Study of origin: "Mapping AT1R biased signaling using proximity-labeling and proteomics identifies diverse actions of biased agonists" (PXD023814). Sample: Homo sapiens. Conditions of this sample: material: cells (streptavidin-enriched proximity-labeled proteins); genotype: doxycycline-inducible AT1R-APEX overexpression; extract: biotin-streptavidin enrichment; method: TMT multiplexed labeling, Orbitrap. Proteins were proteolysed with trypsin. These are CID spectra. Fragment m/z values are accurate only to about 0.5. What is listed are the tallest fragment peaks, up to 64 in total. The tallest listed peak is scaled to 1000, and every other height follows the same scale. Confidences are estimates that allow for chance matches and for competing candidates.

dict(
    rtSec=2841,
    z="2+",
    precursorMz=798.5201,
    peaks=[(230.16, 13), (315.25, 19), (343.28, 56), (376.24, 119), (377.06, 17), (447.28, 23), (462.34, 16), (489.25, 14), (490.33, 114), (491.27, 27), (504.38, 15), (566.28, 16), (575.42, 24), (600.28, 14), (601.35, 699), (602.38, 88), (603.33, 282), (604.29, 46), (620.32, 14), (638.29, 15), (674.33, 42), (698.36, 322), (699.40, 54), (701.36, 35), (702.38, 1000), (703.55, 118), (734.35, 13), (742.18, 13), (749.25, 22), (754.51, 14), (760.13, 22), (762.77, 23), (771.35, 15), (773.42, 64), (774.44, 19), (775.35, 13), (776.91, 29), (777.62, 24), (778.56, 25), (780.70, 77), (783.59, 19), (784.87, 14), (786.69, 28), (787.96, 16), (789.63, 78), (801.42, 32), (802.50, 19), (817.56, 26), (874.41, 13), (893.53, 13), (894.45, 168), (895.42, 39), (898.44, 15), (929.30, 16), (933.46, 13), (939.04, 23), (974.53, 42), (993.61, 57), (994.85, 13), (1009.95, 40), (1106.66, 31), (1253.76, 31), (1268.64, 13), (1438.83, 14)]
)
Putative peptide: [TMT6plex]-LFLVVPPPQK[TMT6plex]
Confidence in the match: high, 99%
Modifications: a TMT 6/10/11-plex tag on the N-terminus and a TMT 6/10/11-plex tag on K10; Elemental formula: C73[13C]8H132N14[15N]2O16; Calculated mass: 1595.0216 Da; Precursor error: +2.5 ppm; Cleavages seen: 8 of 9; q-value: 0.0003; Source protein: NHS-like protein 1 (NHSL1, Q5SYE7); Stretches of unproven order: P8-Q9
What each peak is: b(1) 343.28; y(1) 376.24; y(1) iso1 377.06; b(2) 490.33; b(2) iso1 491.27; a(3) 575.42; y(3) 601.35; y(3) iso1 602.38; b(3) 603.33; b(3) iso1 604.29; a(4) 674.33; y(4) 698.36; y(4) iso1 699.40; b(4) 702.38; b(4) iso1 703.55; a(5) 773.42; y(5)-NH3 778.56; prec-H2O++ 789.63; b(5) 801.42; b(5) iso1 802.50; y(6) 894.45; y(6) iso1 895.42; y(7) 993.61; y(8) 1106.66; y(9) 1253.76